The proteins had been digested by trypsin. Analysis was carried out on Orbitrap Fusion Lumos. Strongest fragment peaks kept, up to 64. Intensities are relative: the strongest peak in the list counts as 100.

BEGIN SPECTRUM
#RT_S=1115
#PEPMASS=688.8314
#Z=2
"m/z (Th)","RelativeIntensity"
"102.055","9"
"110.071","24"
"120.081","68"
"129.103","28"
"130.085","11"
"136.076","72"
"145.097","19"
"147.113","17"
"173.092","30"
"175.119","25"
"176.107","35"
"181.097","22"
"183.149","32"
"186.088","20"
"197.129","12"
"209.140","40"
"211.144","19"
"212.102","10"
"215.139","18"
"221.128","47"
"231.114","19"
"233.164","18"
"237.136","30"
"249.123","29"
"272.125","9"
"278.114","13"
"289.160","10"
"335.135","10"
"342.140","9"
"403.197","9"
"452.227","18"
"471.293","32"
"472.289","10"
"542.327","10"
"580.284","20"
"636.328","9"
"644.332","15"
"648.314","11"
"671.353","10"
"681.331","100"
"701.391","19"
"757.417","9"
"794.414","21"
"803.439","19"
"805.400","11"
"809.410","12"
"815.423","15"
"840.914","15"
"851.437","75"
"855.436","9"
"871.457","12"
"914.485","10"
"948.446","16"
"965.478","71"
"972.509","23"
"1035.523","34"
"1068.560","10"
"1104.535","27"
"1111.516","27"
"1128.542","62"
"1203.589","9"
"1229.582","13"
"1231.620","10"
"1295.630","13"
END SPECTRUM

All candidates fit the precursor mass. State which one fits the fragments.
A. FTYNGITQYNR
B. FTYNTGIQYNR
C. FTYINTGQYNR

Choice A, FTYNGITQYNR. For the b and y ions, the match counts are 11 for A, 9 for B and 8 for C.

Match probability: 99%
What each peak is: y(5) 681.331, y(7) 851.437, immonium Y 136.076, y(8) 965.478, immonium F 120.081, y(9) 1128.542, a(2) 221.128, b(2) 249.123, y(9)-NH3 1111.516, y(1) 175.119, y(6) 794.414, y(4) 580.284, b(2)-H2O 231.114, int. IT 215.139, y(3) 452.227, y(8)-NH3 948.446, y(10) 1229.582, int. YN 278.114, int. IT-H2O 197.129, int. YNG 335.135, y(2) 289.160